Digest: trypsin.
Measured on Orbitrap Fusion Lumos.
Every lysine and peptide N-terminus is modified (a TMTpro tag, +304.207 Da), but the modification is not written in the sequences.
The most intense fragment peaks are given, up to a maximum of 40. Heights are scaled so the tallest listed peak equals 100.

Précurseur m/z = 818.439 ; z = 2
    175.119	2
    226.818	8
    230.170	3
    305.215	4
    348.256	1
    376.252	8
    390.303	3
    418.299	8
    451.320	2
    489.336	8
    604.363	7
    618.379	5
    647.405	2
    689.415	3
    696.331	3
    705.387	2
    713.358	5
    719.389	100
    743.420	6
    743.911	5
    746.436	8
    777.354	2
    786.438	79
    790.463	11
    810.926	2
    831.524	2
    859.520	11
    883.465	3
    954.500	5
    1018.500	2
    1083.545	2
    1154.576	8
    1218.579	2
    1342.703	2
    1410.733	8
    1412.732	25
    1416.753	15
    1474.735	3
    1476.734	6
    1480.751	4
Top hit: LAEAGIPTQM(ox)ER
How sure: 0.90
Mods: oxidation on M10; Share of listed intensity explained: 42%; Bond coverage: 7 of 11; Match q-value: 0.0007
Annotation: precursor-CH4SO(2+) (786.438), b(6) (859.520), b(1) (418.299), b(5) (746.436), b(2) (489.336), y(11)-CH4SO (1154.576), b(3) (618.379), y(6)-CH4SO (713.358), y(9)-CH4SO (954.500), whole tag (305.215), a(1) (390.303), y(8)-CH4SO (883.465), b(4) (689.415), y(6) (777.354), y(10)-CH4SO (1083.545), a(6) (831.524), y(1) (175.119), y(11) (1218.579), y(9) (1018.500)